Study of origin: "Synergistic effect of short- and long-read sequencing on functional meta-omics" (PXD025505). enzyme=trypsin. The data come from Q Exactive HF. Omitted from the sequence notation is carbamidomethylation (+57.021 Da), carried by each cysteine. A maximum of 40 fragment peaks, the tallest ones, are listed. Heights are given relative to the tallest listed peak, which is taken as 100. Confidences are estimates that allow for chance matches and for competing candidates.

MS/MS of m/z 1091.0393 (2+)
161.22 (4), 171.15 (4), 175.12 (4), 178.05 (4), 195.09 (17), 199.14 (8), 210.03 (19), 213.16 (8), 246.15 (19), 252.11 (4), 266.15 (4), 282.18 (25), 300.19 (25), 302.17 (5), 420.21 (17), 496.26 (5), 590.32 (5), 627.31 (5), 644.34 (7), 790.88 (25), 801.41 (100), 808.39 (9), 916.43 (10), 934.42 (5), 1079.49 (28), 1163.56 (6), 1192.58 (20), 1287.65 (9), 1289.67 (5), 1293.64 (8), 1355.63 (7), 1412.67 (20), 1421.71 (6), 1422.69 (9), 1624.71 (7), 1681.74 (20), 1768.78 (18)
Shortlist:
1. VVTISGPDGYIYDPNGISGEK (high)
Modifications: none | Elemental formula: C97H149N23O34 | Precursor error: +0.1 ppm | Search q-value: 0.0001 | Measured neutral mass: 2180.064 Da
Fragment matches:
  171.15 a2
  199.14 b2
  282.18 b3-H2O
  300.19 b3
  302.17 internal TIS
  420.21 y4
  590.32 y6
  801.41 y8
  916.43 y9
  1079.49 y10
  1192.58 y11
  1355.63 y12
  1412.67 y13
  1624.71 y15
  1681.74 y16
  1768.78 y17